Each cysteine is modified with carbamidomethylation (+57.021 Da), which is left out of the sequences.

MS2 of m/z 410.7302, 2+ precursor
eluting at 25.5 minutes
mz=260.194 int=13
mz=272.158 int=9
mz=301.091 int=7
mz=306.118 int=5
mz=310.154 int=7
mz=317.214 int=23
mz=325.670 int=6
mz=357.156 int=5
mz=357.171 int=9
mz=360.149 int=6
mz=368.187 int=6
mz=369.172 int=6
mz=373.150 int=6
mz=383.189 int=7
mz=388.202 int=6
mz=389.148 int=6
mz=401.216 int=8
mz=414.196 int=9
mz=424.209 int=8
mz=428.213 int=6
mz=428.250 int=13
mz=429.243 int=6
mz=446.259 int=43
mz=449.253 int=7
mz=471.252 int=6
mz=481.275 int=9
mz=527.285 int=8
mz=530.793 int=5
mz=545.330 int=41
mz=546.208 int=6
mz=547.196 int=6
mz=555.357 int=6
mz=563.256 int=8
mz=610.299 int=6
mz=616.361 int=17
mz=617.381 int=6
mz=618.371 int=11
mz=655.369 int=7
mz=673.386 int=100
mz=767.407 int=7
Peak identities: 260.194 y2+, 317.214 y3+, 428.250 y4-H2O+, 446.259 y4+, 545.330 y5+, 616.361 y6+, 655.369 y7-H2O+, 673.386 y7+
Shortlist:
* FGAVEGLK, very strong
Formula: C38H61N9O11 | Precursor mass error: -3.9 ppm | Cleavages seen: 6 of 7 | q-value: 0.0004 | Source protein: 3-hydroxyisobutyryl-CoA hydrolase (CCNA_01414, A0A0H3C7V7) | Protein positions: 188-195 | Protein's organism: Caulobacter vibrioides | Order not shown by the fragments: L7-K8

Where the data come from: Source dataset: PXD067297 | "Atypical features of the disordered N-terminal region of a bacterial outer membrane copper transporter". The sample was taken from Caulobacter vibrioides NA1000. Sample conditions: strain: NA1000; medium: PYE. Cleavage enzyme: trypsin. MS used: timsTOF Pro.